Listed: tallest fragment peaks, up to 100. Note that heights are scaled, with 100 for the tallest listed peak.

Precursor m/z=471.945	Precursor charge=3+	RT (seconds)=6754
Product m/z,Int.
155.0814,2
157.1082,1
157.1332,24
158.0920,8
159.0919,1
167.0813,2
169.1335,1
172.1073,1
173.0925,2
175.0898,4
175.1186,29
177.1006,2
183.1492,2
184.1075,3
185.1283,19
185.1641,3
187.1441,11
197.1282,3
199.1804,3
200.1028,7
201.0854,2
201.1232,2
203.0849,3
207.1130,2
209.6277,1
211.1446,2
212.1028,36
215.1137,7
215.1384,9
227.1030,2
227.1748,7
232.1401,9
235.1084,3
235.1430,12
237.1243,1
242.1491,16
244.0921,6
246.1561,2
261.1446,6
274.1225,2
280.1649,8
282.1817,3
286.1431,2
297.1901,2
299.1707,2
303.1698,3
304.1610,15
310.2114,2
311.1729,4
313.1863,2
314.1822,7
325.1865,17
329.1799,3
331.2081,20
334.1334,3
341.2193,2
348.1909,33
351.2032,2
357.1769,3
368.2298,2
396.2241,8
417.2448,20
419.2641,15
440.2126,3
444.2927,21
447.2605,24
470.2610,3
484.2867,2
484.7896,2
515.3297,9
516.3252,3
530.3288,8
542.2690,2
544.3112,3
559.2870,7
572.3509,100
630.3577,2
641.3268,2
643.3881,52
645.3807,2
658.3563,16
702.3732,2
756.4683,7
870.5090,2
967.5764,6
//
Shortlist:
1) LAYVPNIAGALVGR, probability 99%
Modified residues: none
Calculated mass: 1412.8140 Da
Intensity explained: 73%
Observed mass: 1412.813 Da
Order taken from the database: L1-A2
Identified fragments: 157.1082 is y1-H2O, 157.1332 is a2, 158.0920 is y1-NH3, 169.1335 is int. VP-CO, 175.1186 is y1, 184.1075 is int. PN-CO, 185.1283 is b2, 197.1282 is int. VP, 200.1028 is int. AGA, 207.1130 is int. AY-CO, 212.1028 is int. PN, 215.1137 is y2-NH3, 232.1401 is y2, 235.1084 is int. AY, 242.1491 is int. IAG, 299.1707 is int. NIA, 311.1729 is int. VPN, 313.1863 is int. IAGA, 314.1822 is y3-NH3, 325.1865 is int. PNI, 331.2081 is y3, 341.2193 is int. GALV, 348.1909 is b3, 396.2241 is int. PNIA, 419.2641 is a4, 444.2927 is y4, 447.2605 is b4, 484.2867 is y10++, 484.7896 is y10++ isotope, 515.3297 is y5, 544.3112 is b5, 572.3509 is y6, 630.3577 is a6, 641.3268 is b6-NH3, 643.3881 is y7, 658.3563 is b6, 756.4683 is y8, 870.5090 is y9

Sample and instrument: The study's record names Alteromonas macleodii and Ruegeria pomeroyi DSS-3. Recorded for this sample: strain: DSS-3; material: cells; medium: acetate. Digestion of the proteins employed trypsin. Run on Orbitrap Fusion.